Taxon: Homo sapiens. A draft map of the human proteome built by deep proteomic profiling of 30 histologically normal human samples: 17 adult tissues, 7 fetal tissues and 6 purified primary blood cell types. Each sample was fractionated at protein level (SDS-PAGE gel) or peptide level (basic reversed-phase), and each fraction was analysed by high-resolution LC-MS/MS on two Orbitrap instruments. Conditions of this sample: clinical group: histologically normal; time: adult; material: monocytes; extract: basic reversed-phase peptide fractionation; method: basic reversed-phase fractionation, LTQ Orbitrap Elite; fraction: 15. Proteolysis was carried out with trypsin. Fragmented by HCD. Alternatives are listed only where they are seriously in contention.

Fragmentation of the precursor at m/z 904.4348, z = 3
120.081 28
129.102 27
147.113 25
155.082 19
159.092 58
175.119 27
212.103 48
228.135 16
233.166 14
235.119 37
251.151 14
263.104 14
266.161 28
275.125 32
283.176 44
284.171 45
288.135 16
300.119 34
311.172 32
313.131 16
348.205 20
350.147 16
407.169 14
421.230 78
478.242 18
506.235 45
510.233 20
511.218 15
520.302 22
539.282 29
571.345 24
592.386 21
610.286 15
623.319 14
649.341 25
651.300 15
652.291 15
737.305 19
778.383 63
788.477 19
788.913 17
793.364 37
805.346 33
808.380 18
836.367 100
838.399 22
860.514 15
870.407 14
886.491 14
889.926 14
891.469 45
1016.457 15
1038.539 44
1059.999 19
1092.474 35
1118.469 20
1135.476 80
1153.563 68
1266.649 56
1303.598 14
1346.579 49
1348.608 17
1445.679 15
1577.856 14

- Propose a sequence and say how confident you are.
  [Carbamyl]-TWPDHGVPSDPGGVLDFLEEVHHK
Estimated confidence: 99%
Could also be: none

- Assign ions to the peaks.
  120.081 [Imm-F] | 129.102 [y(1)-H2O] | 147.113 [y(1)] | 155.082 [PG internal] | 159.092 [Imm-W] | 212.103 [PGG internal] | 263.104 [DF internal] | 266.161 [y(2)-H2O] | 275.125 [HH internal] | 284.171 [y(2)] | 300.119 [PSD internal] | 311.172 [PGGV internal] | 313.131 [b(2)-H2O] | 350.147 [PDH internal] | 407.169 [PDHG internal] | 421.230 [y(3)] | 506.235 [PDHGV internal] | 511.218 [PSDPGG internal] | 520.302 [y(4)] | 539.282 [PGGVLD internal] | 649.341 [y(5)] | 737.305 [b(6)] | 778.383 [y(6)] | 788.913 [y(14)^2] | 836.367 [b(7)] | 891.469 [y(7)] | 1038.539 [y(8)] | 1135.476 [b(10)] | 1153.563 [y(9)] | 1266.649 [y(10)] | 1346.579 [b(13)]

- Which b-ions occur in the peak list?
  b6, b7, b10 and b13.